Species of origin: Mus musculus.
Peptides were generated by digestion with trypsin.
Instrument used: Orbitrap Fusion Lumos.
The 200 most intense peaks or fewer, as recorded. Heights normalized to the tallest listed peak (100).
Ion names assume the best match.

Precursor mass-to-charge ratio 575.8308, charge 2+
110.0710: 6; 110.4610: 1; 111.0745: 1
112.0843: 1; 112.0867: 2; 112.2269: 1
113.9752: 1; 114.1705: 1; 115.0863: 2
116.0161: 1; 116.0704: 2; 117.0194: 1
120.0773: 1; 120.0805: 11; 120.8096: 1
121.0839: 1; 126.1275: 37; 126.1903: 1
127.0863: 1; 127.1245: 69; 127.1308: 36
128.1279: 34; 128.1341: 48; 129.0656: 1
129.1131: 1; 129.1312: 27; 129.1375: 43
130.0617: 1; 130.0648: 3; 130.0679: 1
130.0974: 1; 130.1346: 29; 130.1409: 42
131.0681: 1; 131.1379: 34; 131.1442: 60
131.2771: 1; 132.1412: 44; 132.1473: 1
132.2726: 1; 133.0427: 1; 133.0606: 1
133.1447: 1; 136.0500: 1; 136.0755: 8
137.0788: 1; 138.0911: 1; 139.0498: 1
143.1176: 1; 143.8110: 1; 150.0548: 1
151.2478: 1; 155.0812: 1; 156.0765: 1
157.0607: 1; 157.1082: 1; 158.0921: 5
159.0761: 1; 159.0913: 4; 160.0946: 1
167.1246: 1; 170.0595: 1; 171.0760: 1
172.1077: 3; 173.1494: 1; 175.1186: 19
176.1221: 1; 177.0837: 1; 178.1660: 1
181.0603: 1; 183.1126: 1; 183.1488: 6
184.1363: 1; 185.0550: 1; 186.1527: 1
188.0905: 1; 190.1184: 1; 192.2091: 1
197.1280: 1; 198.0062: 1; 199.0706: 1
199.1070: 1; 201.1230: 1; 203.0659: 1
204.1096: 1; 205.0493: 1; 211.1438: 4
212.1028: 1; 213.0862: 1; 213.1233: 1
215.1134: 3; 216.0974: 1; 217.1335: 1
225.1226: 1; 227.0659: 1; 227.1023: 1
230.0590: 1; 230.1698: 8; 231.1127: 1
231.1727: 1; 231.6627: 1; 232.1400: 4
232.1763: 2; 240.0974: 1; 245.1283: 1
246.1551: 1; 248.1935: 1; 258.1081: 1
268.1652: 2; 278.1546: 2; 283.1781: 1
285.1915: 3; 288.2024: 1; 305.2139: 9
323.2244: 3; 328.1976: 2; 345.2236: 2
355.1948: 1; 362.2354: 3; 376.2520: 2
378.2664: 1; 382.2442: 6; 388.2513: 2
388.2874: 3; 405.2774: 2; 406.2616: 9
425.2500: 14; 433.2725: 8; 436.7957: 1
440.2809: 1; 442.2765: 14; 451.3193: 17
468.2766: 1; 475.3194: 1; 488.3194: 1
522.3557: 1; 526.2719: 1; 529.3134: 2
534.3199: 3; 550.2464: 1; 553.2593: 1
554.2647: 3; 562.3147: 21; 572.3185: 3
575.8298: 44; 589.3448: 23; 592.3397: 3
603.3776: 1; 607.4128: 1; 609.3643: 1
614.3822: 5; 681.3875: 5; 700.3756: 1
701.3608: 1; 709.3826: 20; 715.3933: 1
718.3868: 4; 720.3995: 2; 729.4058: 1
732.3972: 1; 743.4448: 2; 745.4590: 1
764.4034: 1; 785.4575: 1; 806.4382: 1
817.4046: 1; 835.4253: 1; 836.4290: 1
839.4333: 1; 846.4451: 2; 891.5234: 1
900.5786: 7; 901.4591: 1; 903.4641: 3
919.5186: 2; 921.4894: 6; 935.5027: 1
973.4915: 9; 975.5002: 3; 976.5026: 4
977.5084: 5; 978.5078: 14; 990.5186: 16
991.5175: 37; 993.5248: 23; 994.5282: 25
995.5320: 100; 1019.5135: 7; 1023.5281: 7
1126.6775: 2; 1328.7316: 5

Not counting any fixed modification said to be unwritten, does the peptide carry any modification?
The answer is yes: a TMTpro tag on the N-terminus.

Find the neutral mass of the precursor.
1149.647 Da, i.e. (m/z − 1.00728) × 2.

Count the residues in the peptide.
Length: 7 residues.

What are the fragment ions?
175.1186 (y1), 232.1400 (y2), 345.2236 (y3), 442.2765 (y4), 589.3448 (y5), 718.3868 (y6), 433.2725 (b1), 562.3147 (b2), 709.3826 (b3), 806.4382 (b4), 919.5186 (b5), 157.1082 (y1-H2O), 158.0921 (y1-NH3), 215.1134 (y2-NH3), 328.1976 (y3-NH3), 425.2500 (y4-NH3), 572.3185 (y5-NH3), 700.3756 (y6-H2O), 701.3608 (y6-NH3), 405.2774 (a1), 534.3199 (a2), 681.3875 (a3), 891.5234 (a5), 575.8298 (precursor(2+)), 268.1652 (int(PLG)), 112.0867 (R-NH3 immonium), 120.0805 (F immonium), 129.1131 (R immonium), 305.2139 (intact tag), 126.1275 (tag reporter), 127.1245 (tag reporter), 127.1308 (tag reporter), 128.1279 (tag reporter), 128.1341 (tag reporter), 129.1312 (tag reporter), 129.1375 (tag reporter), 130.1346 (tag reporter), 130.1409 (tag reporter), 131.1379 (tag reporter), 131.1442 (tag reporter), 132.1412 (tag reporter), 132.1473 (tag reporter), 133.1447 (tag reporter), 121.0839 (F immonium 13C), 176.1221 (y1 13C)

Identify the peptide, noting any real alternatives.
(+304.21)-QEFPLGR (confidence 99%)

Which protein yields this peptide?
Matrilin-1 (Matn1, P51942), residues 329 to 335.